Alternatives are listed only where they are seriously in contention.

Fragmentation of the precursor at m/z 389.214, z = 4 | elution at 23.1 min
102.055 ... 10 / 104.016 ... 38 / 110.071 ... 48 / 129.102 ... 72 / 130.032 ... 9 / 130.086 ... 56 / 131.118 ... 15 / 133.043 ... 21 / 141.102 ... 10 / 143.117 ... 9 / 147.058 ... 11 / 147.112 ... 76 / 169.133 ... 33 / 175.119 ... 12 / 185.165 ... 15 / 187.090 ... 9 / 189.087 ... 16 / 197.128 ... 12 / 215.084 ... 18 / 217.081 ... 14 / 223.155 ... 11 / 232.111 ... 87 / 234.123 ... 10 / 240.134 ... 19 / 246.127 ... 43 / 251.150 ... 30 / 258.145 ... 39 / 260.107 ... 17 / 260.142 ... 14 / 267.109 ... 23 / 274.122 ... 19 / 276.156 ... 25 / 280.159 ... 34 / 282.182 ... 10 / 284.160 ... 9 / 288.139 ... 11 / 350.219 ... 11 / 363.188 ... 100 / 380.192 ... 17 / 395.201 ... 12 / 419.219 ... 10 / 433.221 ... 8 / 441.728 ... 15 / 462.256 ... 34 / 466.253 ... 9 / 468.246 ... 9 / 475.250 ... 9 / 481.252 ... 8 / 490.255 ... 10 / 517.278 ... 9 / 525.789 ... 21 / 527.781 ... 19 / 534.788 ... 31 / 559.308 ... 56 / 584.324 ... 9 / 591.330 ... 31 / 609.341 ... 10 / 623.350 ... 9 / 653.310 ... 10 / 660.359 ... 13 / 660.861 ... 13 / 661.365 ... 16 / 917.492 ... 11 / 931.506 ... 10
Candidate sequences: {"LC[Carbamidomethyl]VLHEK[Methyl]TPVSEK": "55%", "LC[Carbamidomethyl]VLHE[Methyl]KTPVSEK": "35%"}
Too few site-determining ions to place the modification firmly.
Protein match: Albumin (ALB, P02769)
Position in protein: 483-495
Neutral mass: 1552.827 Da
Annotation (best match):
- 102.055: imm(E)
- 110.071: imm(H)
- 129.102: y1-18
- 130.086: y1-17
- 133.043: imm(C(cam))
- 147.112: y1
- 169.133: int(PV-28)
- 189.087: int(SE-28)
- 197.128: int(PV)
- 217.081: int(SE)
- 223.155: int(LH-28)
- 232.111: int(C[Carbamidomethyl]V-28)
- 246.127: a2
- 251.150: int(LH)
- 258.145: y2-18
- 260.107: int(C[Carbamidomethyl]V)
- 267.109: int(HE)
- 274.122: b2
- 276.156: y2
- 280.159: y5^2
- 284.160: int(PVS)
- 350.219: int(VLH)
- 363.188: y3
- 380.192: int(LHE)
- 462.256: y4
- 534.788: y9^2
- 559.308: y5
- 591.330: y10^2
- 660.359: y6
- 931.506: y8

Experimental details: The specimen is from Mus musculus. Recorded for this sample: material: keratinocytes; genotype: Cre-inducible TurboID-MAP3K1 transgenic. Enzyme used for proteolysis: trypsin. Mass spectrometer Orbitrap Eclipse, fragmentation HCD.